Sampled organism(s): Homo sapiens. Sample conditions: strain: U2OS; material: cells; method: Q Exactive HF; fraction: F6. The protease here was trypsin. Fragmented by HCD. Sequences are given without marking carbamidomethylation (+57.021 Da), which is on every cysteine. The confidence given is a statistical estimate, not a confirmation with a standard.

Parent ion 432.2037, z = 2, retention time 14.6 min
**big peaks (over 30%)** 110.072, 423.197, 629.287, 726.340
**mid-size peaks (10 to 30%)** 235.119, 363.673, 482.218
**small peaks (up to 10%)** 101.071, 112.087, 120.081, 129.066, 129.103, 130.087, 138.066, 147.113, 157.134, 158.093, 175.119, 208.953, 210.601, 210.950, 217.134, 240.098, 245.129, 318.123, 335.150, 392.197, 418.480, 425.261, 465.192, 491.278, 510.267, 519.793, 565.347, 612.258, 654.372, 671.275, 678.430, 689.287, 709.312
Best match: HPFFCR (prob. 99%)
Modifications: only the fixed ones | Molecular formula: C40H54N12O8S | Theoretical neutral mass: 862.3908 Da | Precursor error: +2.3 ppm | Matched intensity: 92% | Cleavages seen: 5 of 5 | Protein match: Zinc finger protein 142 (ZNF142, P52746) | Location: 1619-1624
Fragment annotation:
110.072,Imm-H
112.087,Imm-R-NH3
120.081,Imm-F
158.093,y1-NH3
175.119,y1
217.134,internal-PF-CO
235.119,b2
245.129,internal-PF
318.123,y2-NH3
335.150,y2
363.673,y5^2+
392.197,internal-PFF
423.197,precursor-H2O^2+
465.192,y3-NH3
482.218,y3
612.258,y4-NH3
629.287,y4
671.275,b5-H2O
689.287,b5
709.312,y5-NH3
726.340,y5